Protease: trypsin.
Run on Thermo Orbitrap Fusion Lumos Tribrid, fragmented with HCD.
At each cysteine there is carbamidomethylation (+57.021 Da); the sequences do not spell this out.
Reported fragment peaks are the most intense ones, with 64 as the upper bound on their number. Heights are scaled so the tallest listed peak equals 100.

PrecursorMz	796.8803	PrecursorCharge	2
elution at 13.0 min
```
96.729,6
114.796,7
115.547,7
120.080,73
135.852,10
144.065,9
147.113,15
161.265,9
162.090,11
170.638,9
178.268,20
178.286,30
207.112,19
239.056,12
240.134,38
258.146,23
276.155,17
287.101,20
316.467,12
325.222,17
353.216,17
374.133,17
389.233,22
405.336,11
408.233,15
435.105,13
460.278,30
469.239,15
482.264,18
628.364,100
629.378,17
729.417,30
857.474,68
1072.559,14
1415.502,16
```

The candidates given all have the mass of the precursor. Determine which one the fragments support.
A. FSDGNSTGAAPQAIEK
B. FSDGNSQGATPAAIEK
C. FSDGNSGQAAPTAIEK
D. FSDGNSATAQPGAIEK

B - FSDGNSQGATPAAIEK.

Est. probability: 99%
Interpreted peaks:
Imm-F: 120.08
y1+: 147.11
a2+: 207.11
int. PAA: 240.13
y2-H2O+: 258.15
y2+: 276.16
int. DGN: 287.10
int. PAAI: 353.22
int. SDGN: 374.13
y3+: 389.23
y4+: 460.28
int. PAAIE: 482.26
y6+: 628.36
y7+: 729.42
y9+: 857.47
y11+: 1072.56